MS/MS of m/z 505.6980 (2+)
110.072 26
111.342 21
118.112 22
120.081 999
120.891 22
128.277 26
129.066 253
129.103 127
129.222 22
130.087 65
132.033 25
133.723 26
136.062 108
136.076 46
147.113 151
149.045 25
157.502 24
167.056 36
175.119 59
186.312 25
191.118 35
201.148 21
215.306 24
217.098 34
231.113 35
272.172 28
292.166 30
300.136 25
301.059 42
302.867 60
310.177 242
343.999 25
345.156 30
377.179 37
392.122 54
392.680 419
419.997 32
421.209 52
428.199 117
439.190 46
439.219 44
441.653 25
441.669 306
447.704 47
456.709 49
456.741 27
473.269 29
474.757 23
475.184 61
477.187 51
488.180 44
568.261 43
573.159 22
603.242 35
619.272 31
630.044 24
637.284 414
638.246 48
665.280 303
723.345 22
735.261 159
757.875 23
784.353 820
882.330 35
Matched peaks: 147.113 (y1) | 310.177 (y2) | 439.219 (y3) | 568.261 (y4) | 735.261 (y5) | 882.330 (y6) | 441.669 (y6^2+) | 477.187 (y7^2+) | 129.066 (b2) | 129.103 (y1-H2O) | 130.087 (y1-NH3) | 292.166 (y2-H2O) | 421.209 (y3-H2O) | 637.284 (y5-H3PO4) | 784.353 (y6-H3PO4) | 392.680 (y6-H3PO4^2+) | 428.199 (y7-H3PO4^2+) | 345.156 (b4-H3PO4) | 603.242 (b6-H3PO4) | 456.709 (precursor-H3PO4^2+) | 573.159 (int FS[Phospho]EE) | 120.081 (imm F) | 136.076 (imm Y)
Top hit: GAFS[Phospho]EEYK [firm]
Molecular formula: C42H60N9O18P; Mass error: +2.0 ppm; Bond coverage: 7 of 7; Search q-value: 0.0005; Protein match: 2',3'-cyclic-nucleotide 3'-phosphodiesterase (CNP, P09543); Measured neutral mass: 1009.381 Da; Residues whose order the peaks leave open: none

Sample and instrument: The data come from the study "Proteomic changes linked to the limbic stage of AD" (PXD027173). The sample was sourced from Homo sapiens. Conditions of this sample: material: brain tissue, entorhinal cortex; clinical group: Alzheimer's disease (Braak stage III-IV); extract: Fe(III)-IMAC phosphopeptide enrichment. The peptides result from digestion with trypsin. MS/MS on Q Exactive HF, fragmentation by HCD.